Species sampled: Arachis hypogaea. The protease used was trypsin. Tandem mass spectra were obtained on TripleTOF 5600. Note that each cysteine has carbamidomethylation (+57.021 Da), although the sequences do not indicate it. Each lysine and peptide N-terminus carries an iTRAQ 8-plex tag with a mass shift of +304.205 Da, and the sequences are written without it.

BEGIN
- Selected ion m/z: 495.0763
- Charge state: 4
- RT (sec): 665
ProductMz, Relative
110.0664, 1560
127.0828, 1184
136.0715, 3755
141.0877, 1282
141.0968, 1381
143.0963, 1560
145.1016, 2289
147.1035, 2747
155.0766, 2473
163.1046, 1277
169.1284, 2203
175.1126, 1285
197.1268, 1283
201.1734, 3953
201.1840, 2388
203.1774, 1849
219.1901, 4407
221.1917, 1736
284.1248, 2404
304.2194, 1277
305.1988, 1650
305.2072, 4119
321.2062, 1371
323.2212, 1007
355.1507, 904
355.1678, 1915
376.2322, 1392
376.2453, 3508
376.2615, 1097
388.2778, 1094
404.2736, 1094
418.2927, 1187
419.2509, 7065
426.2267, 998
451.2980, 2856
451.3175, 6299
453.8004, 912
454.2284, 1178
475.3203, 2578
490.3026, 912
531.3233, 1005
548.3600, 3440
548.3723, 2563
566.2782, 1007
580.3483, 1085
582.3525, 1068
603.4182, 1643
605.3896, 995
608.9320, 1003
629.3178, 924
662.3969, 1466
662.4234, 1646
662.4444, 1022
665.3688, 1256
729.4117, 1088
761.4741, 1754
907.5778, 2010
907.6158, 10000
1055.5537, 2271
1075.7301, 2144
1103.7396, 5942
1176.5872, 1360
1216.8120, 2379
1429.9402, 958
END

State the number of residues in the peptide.
It contains 11 residues.

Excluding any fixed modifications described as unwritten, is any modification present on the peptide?
No, there is none to report.

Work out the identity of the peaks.
| m/z | ion |
|---|---|
| 451.3175 | y1 +K |
| 548.3723 | y2 +P |
| 605.3896 | y3 +G |
| 662.4234 | y4 +G |
| 761.4741 | y5 +V |
| 376.2453 | b1 +A |
| 475.3203 | b2 +V |
| 907.6158 | b3 +K |
| 1103.7396 | b5 +PV |
| 1216.8120 | b6 +I |
| 1429.9402 | b9 +VGG |

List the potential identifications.
AVKPVIVGGPK - 90%; AVKPVLVGGPK - 10%

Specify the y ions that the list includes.
y1, y2, y3, y4 and y5.

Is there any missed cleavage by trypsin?
None present.

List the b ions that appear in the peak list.
b1, b2, b3, b5, b6 and b9.